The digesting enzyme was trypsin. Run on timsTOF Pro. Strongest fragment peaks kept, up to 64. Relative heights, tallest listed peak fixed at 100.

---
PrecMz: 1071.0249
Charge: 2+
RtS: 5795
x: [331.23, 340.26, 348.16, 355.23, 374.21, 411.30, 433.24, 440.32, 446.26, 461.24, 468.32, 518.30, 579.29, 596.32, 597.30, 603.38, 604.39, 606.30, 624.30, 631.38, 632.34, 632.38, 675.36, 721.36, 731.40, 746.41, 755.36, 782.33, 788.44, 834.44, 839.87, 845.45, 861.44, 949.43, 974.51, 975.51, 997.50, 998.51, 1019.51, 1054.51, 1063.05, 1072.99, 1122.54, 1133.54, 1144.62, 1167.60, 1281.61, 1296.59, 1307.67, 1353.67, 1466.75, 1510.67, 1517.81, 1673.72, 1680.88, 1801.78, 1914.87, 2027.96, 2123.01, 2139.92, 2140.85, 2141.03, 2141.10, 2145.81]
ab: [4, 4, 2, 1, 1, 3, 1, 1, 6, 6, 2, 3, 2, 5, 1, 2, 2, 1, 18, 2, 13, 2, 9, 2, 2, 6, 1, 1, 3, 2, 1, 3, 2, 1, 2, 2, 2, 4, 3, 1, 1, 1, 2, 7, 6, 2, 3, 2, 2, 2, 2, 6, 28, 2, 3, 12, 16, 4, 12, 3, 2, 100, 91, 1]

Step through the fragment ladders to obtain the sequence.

The precursor at m/z 1071.0249 with charge 2+ has a neutral mass of 2140.035 Da.

y ladder, read from the C-terminal end, beginning with water plus a proton (19.018):
y(n) 331.23: +312.21 = perhaps R + R
y(n) 446.26: +115.03 = D
y(n) 632.34: +186.08 = W
y(n) 731.40: +99.06 = V
y(n) 845.45: +114.05 = N
y(n) 1019.51: +174.06 = C(+71.04)
y(n) 1133.54: +114.03 = N
y(n) 1510.67: +377.13 = residues left unassigned
y(n) 1673.72: +163.05 = Y
y(n) 1801.78: +128.06 = possibly Q, or A + G
y(n) 1914.87: +113.09 = L/I
y(n) 2027.96: +113.09 = L/I
From the last y ion to the intact peptide (MH+): 113.08 = L/I

b series, read from the N-terminus, beginning at a proton (1.007):
b(n) 340.26: +339.25 = residues left unassigned
b(n) 411.30: +71.04 = A
b(n) 468.32: +57.02 = G
b(n) 631.38: +163.06 = Y
b(n) 746.41: +115.03 = D
b(n) 861.44: +115.03 = D
b(n) 1122.54: +261.10 = possibly F + N
b(n) 1296.59: +174.05 = C(+71.04)

Joining the ladders at b 861.44 and y 1133.54: 147.07 = F

Partial sequence: LLLAGYDDFNC[Propionamide]NVWD{312.21}. L = Leu or Ile.

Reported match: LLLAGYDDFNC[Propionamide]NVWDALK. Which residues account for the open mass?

Gap 312.21 -> ALK (312.216)
Calculated mass 2140.030 Da; observed 2140.035 Da.

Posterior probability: 99%
Fragment assignments: precursor (2141.03); y16 (1914.87); y5 (632.34); y15 (1801.78); y9 (1133.54); y4 (446.26); b7 (746.41); y12 (1510.67); b3 (340.26); y17 (2027.96); y3 (331.23); y8 (1019.51); y7 (845.45); b4 (411.30); y13 (1673.72); b5 (468.32); y6 (731.40); b6 (631.38); a6 (603.38); b8 (861.44); b10 (1122.54); b11 (1296.59); int LLAG (355.23); a5 (440.32); y16-NH3 2+ (949.43)